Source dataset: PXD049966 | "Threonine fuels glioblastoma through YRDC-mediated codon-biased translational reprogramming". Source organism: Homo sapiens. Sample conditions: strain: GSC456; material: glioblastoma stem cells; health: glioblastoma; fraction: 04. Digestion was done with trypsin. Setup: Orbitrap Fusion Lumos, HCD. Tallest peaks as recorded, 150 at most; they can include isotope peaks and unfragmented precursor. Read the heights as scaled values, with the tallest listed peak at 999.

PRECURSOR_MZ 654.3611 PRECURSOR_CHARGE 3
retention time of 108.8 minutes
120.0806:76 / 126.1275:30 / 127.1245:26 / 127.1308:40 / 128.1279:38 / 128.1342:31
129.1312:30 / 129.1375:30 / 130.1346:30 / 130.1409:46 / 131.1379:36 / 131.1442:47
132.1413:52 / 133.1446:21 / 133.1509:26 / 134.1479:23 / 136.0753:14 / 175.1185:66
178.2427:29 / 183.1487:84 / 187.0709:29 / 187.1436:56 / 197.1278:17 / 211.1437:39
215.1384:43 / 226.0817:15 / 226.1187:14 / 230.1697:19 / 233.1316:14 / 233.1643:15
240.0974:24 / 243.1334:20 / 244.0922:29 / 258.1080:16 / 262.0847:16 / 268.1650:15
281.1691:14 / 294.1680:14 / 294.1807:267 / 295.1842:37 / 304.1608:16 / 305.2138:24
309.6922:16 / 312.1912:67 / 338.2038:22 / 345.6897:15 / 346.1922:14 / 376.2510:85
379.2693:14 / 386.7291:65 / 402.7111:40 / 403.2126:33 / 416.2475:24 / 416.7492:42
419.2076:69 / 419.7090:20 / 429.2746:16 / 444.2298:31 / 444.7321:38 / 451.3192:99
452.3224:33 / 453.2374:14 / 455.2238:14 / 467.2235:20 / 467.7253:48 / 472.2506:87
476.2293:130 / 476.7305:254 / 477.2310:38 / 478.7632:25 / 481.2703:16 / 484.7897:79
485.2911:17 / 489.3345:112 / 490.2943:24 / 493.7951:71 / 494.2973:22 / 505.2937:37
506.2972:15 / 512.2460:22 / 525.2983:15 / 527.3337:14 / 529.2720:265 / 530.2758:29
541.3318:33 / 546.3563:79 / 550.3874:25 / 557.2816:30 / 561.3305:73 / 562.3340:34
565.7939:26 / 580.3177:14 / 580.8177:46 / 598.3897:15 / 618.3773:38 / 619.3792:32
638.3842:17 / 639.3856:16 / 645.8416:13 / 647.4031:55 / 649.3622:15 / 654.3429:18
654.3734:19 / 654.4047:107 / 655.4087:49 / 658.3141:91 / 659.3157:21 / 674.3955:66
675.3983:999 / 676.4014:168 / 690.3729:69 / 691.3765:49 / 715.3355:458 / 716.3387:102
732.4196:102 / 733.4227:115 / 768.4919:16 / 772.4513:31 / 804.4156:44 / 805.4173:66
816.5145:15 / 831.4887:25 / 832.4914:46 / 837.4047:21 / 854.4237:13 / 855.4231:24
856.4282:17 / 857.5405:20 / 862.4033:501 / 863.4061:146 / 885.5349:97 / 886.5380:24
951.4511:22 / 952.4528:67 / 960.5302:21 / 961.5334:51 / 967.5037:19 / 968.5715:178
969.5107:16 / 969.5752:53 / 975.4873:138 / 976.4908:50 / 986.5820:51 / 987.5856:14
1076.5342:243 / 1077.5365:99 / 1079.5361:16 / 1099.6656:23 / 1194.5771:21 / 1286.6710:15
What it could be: {"(tmtpro)-ALGEPITLFGEGPAER": 0.99}
Calculated mass: 1960.0590 Da
Intensity explained: 64%
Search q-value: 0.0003
Order not fixed by the main ion series: P13-A14
Ion assignments:
| m/z | ion |
|---|---|
| 175.12 | y1 |
| 304.16 | y2 |
| 472.25 | y4 |
| 529.27 | y5 |
| 658.31 | y6 |
| 715.34 | y7 |
| 862.40 | y8 |
| 975.49 | y9 |
| 1076.53 | y10 |
| 1286.67 | y12 |
| 376.25 | b1 |
| 489.33 | b2 |
| 546.36 | b3 |
| 675.40 | b4 |
| 772.45 | b5 |
| 885.53 | b6 |
| 986.58 | b7 |
| 1099.67 | b8 |
| 455.22 | y4-NH3 |
| 512.25 | y5-NH3 |
| 968.57 | b7-H2O |
| 647.40 | a4 |
| 857.54 | a6 |
| 183.15 | int(PI-CO) |
| 187.07 | int(GE) |
| 187.14 | int(IT-CO) |
| 197.13 | int(IT-H2O) |
| 211.14 | int(PI) |
| 215.14 | int(IT) |
| 226.08 | int(GEG-H2O) |
| 226.12 | int(GPA) |
| 244.09 | int(GEG) |
| 294.18 | int(PIT-H2O) |
| 312.19 | int(PIT) |
| 120.08 | imm. F |
| 305.21 | intact tag |
| 126.13 | reporter ion |
| 127.12 | reporter ion |
| 127.13 | reporter ion |
| 128.13 | reporter ion |
| 128.13 | reporter ion |
| 129.13 | reporter ion |
| 129.14 | reporter ion |
| 130.13 | reporter ion |
| 130.14 | reporter ion |
| 131.14 | reporter ion |
| 131.14 | reporter ion |
| 132.14 | reporter ion |
| 133.14 | reporter ion |
| 133.15 | reporter ion |
| 134.15 | reporter ion |
| 295.18 | int(PIT-H2O) isotope |
| 530.28 | y5 isotope |
| 659.32 | y6 isotope |
| 676.40 | b4 isotope |
| 716.34 | y7 isotope |
| 863.41 | y8 isotope |
| 886.54 | b6 isotope |
| 969.58 | b7-H2O isotope |
| 976.49 | y9 isotope |
| 987.59 | b7 isotope |
| 1077.54 | y10 isotope |